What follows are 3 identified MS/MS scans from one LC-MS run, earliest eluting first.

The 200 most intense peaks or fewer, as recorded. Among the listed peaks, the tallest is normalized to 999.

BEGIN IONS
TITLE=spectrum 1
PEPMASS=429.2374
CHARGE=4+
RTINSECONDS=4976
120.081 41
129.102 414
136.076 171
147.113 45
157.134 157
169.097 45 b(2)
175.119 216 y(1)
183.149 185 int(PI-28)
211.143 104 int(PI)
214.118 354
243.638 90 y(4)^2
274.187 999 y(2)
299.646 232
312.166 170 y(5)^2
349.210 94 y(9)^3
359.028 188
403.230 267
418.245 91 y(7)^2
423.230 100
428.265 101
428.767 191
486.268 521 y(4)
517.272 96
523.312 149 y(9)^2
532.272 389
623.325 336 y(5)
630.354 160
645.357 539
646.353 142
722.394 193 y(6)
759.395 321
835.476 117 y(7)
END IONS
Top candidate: APDKAADPIIVHPDVR (99%)
Theoretical neutral mass: 1712.9210 Da
Matched intensity: 46%

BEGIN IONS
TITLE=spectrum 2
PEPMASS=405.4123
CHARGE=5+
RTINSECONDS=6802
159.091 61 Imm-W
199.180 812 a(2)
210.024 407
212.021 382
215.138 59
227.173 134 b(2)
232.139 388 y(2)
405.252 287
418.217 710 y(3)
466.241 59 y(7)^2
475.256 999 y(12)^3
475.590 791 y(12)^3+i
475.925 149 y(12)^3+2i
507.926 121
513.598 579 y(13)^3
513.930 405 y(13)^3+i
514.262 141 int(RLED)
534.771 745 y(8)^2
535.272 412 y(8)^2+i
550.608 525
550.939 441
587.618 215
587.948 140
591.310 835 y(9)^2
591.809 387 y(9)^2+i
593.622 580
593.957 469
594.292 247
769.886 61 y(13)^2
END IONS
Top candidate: LIEEDGGKIHRLEDWGR (99%)
Theoretical neutral mass: 2022.0283 Da
Matched intensity: 66%

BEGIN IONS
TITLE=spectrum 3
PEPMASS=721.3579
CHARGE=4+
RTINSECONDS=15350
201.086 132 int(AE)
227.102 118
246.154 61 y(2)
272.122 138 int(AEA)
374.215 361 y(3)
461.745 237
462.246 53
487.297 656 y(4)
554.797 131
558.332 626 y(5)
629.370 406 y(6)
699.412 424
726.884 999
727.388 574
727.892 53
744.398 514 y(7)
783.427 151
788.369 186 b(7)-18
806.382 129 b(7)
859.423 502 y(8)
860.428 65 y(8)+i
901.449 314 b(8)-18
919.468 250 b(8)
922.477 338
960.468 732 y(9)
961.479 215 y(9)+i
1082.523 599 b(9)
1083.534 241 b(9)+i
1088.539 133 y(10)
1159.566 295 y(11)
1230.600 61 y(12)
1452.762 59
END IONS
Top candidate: GSHFYLTLYWAEALAAQTDDAALQAR (99%)
Theoretical neutral mass: 2881.4035 Da
Matched intensity: 68%

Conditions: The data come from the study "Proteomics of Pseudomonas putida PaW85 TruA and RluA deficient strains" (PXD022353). Organism: Pseudomonas putida KT2440. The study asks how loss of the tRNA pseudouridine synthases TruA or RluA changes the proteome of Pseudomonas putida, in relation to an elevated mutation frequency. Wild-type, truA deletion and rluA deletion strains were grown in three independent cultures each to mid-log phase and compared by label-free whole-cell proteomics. Experimental condition: strain: PaW85 (KT2440 isogenic); material: whole cells; genotype: wild type; medium: M9 glucose + casamino acids; time: mid-log phase. The peptides result from digestion with trypsin. Instrument = LTQ Orbitrap XL.